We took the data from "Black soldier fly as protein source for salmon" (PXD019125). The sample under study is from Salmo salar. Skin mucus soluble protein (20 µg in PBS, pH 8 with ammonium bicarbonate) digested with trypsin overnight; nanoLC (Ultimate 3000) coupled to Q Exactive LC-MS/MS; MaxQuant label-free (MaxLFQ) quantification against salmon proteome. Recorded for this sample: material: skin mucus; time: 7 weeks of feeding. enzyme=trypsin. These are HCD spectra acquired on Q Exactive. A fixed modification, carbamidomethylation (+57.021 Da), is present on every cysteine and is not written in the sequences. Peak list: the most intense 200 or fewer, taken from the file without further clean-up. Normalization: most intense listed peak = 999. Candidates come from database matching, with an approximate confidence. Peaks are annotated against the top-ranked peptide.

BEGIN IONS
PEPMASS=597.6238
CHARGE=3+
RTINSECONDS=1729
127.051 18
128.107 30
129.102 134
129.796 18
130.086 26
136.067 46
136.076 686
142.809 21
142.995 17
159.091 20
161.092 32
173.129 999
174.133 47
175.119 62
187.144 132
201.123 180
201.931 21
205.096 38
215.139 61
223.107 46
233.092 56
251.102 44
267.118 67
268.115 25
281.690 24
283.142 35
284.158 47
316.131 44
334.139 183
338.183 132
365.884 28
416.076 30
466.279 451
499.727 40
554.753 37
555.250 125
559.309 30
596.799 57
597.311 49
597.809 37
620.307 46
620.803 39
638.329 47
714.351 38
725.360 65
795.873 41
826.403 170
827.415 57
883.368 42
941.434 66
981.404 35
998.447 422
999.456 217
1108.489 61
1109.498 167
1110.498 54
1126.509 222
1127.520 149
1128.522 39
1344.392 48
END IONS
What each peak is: 466.279 = y3 +YRK, 638.329 = y5 +GD, 725.360 = y6 +S, 826.403 = y7 +T, 941.434 = y8 +D, 998.447 = y9 +G, 499.727 = y9^2+, 1126.509 = y10 +Q, 620.307 = y11^2+ +I, 714.351 = y13^2+ +ST, 795.873 = y14^2+ +Y, 201.123 = b2 +SL, 129.102 = y1-H2O, 130.086 = y1-NH3, 1108.489 = y10-H2O, 1109.498 = y10-NH3, 554.753 = y10-H2O^2+, 555.250 = y10-NH3^2+, 173.129 = a2, 187.144 = internal-TI-CO, 215.139 = internal-TI, 223.107 = internal-YS-CO, 233.092 = internal-YS-H2O, 251.102 = internal-YS, 136.076 = imm(Y), 174.133 = a2 iso1, 620.803 = y11^2+ iso1, 999.456 = y9 iso1, 1110.498 = y10-NH3 iso1, 1127.520 = y10 iso1, 1128.522 = y10 iso2
Putative peptide: SLYSTIQGDTSGDYRK
Match probability: 99%
Modifications: none
Calculated mass: 1789.8483 Da
Mass error: +0.7 ppm
Matched intensity: 79%
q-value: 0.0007
Protein's organism: Salmo salar
Measured neutral mass: 1789.850 Da